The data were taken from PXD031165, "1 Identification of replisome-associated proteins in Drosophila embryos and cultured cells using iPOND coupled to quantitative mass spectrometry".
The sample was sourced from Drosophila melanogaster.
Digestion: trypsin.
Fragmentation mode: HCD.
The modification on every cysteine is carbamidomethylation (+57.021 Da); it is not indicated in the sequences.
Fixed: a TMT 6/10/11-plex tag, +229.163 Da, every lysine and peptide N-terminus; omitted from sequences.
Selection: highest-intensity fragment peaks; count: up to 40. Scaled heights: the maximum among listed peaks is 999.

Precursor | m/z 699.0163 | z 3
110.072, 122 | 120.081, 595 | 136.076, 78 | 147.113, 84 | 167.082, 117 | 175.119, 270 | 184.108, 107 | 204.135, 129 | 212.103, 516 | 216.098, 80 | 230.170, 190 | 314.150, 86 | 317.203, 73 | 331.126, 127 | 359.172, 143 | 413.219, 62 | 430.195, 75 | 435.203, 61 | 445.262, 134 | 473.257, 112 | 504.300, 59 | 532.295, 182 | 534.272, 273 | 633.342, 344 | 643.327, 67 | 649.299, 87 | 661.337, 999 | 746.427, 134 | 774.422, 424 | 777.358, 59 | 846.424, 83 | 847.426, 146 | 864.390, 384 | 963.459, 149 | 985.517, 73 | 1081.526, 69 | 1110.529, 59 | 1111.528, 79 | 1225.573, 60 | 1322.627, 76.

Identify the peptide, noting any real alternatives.
SQSEIPNFVSQDVMER - 0.99

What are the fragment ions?
b4 661.337; imm F 120.081; internal PN 212.103; b5 774.422; y7 864.390; a4 633.342; y4 534.272; y1 175.119; tag ion 230.170; b3 532.295; y8 963.459; internal PNF 359.172; b2 445.262; a5 746.427; internal SQD 331.126; internal PN-CO 184.108; y5 649.299; internal QS 216.098; y9 isotope 1111.528; internal VSQD 430.195; b1 317.203; b7 985.517; b4-H2O 643.327; y3 435.203; a3 504.300; y9 1110.529; y6 777.358